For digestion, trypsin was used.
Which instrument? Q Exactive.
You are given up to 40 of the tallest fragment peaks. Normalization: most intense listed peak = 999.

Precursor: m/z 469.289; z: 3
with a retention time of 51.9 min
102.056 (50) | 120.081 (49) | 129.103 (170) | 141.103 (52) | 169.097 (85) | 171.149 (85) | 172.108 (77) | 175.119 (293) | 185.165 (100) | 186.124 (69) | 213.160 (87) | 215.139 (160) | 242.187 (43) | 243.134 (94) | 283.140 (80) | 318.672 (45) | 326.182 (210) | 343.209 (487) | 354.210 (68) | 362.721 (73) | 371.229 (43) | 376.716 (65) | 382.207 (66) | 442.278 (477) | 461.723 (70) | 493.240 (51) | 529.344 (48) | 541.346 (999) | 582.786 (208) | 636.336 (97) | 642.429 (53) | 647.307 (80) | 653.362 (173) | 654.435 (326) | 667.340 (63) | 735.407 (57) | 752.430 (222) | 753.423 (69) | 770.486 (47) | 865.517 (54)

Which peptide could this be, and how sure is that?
{"LKEPANVLVVPAR": 0.98}

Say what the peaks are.
imm. E (102.056); int PA-CO (141.103); int PA (169.097); y(3)^2+ (172.108); y(1) (175.119); int VL-CO (185.165); int VL (213.160); b(2) (242.187); int PAN (283.140); b(6)-NH3^2+ (318.672); y(3)-NH3 (326.182); y(3) (343.209); b(3) (371.229); b(7)^2+ (376.716); int PANV (382.207); y(4) (442.278); y(5) (541.346); b(6)-NH3 (636.336); b(6) (653.362); y(6) (654.435); b(7)-NH3 (735.407); b(7) (752.430); b(8) (865.517)

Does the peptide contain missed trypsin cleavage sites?
1 left uncut: after K2.

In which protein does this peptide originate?
Malate dehydrogenase (Oxaloacetate-decarboxylating) (NADP(+)), Phosphate acetyltransferase (Pden_0848, A1B0B6), residues 691 to 703.

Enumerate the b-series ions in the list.
b2, b3, b6, b7 and b8.

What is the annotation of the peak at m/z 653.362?
m/z 653.362 is assigned as b(6), that is, the first 6 residues (LKEPAN), charge 1+.